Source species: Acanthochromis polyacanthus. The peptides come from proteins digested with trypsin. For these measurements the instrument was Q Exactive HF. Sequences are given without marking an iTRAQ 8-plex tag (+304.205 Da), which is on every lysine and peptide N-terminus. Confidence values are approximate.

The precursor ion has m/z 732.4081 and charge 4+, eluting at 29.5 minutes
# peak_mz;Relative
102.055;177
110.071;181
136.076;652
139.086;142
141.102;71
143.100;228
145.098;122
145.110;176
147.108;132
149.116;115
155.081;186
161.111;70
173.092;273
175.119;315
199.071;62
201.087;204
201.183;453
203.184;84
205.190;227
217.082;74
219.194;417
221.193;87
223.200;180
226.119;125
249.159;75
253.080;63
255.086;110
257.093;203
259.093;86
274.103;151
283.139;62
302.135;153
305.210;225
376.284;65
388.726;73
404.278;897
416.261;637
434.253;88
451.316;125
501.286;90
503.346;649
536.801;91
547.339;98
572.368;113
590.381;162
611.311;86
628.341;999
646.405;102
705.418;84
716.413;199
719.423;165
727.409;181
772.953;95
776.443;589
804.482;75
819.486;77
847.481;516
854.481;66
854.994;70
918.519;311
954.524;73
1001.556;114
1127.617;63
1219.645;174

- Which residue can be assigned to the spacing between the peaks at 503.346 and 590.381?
  Between the peaks lies a gap of 87.035, matching serine (S), for which the residue mass is 87.032.

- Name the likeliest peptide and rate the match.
  VVSEGAATAEYLGTNKVPDLQR
Reliability: very strong

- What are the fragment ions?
  102.055 -> imm E; 136.076 -> imm Y; 145.098 -> int. AT-CO; 155.081 -> int. AT-H2O; 173.092 -> int. AT; 175.119 -> y1; 199.071 -> int. SE-H2O; 201.087 -> int. AE; 217.082 -> int. SE; 274.103 -> int. SEG; 302.135 -> int. TAE; 305.210 -> tag ion; 376.284 -> a1; 404.278 -> b1; 416.261 -> y3; 503.346 -> b2; 572.368 -> b3-H2O; 590.381 -> b3; 611.311 -> y5-NH3; 628.341 -> y5; 705.418 -> int. GTNK; 716.413 -> y10++; 719.423 -> b4; 727.409 -> y6; 772.953 -> y11++; 776.443 -> b5; 819.486 -> a6; 847.481 -> b6; 854.481 -> y12++; 918.519 -> b7; 954.524 -> y14++; 1001.556 -> b8-H2O; 1219.645 -> b10